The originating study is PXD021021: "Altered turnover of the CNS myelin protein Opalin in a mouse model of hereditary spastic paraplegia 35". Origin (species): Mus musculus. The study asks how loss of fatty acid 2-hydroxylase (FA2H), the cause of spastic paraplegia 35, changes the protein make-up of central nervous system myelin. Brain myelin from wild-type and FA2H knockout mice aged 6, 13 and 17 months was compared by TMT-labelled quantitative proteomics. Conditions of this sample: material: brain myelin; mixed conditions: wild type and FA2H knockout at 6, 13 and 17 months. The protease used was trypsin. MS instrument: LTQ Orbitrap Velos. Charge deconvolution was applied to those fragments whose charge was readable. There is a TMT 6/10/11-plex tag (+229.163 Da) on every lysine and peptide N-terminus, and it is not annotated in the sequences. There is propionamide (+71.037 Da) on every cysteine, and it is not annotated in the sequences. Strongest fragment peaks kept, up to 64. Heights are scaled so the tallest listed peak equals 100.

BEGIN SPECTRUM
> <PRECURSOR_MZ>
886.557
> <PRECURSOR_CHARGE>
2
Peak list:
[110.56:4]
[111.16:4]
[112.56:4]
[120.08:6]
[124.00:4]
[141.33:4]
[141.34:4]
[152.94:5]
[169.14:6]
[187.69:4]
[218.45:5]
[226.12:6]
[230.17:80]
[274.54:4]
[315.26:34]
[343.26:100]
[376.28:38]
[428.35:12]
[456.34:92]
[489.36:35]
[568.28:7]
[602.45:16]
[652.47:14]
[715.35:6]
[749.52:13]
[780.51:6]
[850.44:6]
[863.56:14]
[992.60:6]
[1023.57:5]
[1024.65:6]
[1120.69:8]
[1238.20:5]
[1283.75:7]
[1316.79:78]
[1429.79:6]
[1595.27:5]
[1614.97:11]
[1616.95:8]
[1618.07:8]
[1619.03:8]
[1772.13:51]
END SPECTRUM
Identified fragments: 376.28: y1+ +K, 489.36: y2+ +L, 602.45: y3+ +L, 749.52: y4+ +F, 863.56: y5+ +N, 992.60: y6+ +E, 1316.79: y9+ +PVQ, 343.26: b1+ +L, 456.34: b2+ +L, 652.47: b4+ +PV, 780.51: b5+ +Q, 315.26: a1+, 428.35: a2+, 1772.13: parent+, 568.28: PVQEN internal, 715.35: PVQENF internal, 120.08: Imm-F, 230.17: whole tag
Call: LLPVQENFLLK
Chance of being right: 0.99
Other candidates: nothing close
PTMs: only the fixed ones; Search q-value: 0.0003; Observed mass: 1771.099 Da